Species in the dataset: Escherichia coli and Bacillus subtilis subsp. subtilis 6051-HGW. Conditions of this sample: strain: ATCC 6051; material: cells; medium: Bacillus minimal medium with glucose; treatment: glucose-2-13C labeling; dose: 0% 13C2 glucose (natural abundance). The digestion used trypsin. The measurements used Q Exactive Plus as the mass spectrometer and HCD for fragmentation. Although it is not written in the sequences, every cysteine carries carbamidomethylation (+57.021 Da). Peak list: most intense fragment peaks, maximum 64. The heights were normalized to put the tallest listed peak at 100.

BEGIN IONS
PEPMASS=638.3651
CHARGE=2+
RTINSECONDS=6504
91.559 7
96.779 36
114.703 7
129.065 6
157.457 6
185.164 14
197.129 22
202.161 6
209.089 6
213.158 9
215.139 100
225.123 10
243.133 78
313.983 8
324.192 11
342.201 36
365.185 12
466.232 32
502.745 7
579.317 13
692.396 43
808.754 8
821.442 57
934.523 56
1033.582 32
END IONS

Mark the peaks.
185.164  internal IV-CO
213.158  internal IV
215.139  a2
225.123  b2-H2O
243.133  b2
324.192  b3-H2O
342.201  b3
365.185  y3
466.232  y4
579.317  y5
692.396  y6
821.442  y7
934.523  y8
1033.582  y9

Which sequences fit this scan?
EIVLEILTSMK - 99%

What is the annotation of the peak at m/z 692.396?
m/z 692.396: y6, the last 6 residues (ILTSMK), charge 1+.